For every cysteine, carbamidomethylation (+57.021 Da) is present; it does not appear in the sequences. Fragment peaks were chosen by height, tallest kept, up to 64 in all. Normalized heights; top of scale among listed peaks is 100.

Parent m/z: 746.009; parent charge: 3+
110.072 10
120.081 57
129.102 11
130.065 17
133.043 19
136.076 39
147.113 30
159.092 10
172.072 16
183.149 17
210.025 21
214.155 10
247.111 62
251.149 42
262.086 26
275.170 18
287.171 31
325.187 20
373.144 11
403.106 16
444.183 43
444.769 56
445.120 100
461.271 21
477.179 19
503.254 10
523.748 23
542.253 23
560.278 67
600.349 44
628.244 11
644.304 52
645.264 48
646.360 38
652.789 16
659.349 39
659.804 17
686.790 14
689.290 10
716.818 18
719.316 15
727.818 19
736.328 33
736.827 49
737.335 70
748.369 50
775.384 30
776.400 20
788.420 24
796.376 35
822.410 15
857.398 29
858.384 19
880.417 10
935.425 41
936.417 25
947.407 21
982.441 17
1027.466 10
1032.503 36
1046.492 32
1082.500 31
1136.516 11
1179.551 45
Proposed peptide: TCTNPAPLNGGAFCEGQSVQK (prob. 99%)
Modifications: only the fixed ones
Explained intensity: 26%
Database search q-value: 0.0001
Protein: Netrin receptor UNC5C (Unc5c, Q761X5)
Protein's organism: Rattus norvegicus
Measured neutral mass: 2235.005 Da
Order not fixed by the main ion series: T1-C2, T3-N4, P5-A6, P7-A12, G16-Q17, S18-V19
Annotation: 147.113 -> y1 +K, 275.170 -> y2 +Q, 461.271 -> y4 +SV, 646.360 -> y6 +GQ, 775.384 -> y7 +E, 935.425 -> y8 +C, 1082.500 -> y9 +F, 796.376 -> y15^2+, 880.417 -> y17^2+ +PA, 262.086 -> b2 +TC, 477.179 -> b4 +TN, 645.264 -> b6 +PA, 129.102 -> y1-H2O, 628.244 -> b6-NH3, 1136.516 -> b12-H2O, 325.187 -> int PLN, 120.081 -> immonium F, 133.043 -> immonium C(cam)

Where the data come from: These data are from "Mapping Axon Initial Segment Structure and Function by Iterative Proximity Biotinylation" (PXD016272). The sample under study is from Rattus norvegicus. Conditions of this sample: strain: Sprague-Dawley; material: primary hippocampal neurons; extract: streptavidin pull-down of biotinylated proteins. Proteolysis: trypsin. Fragmented by HCD.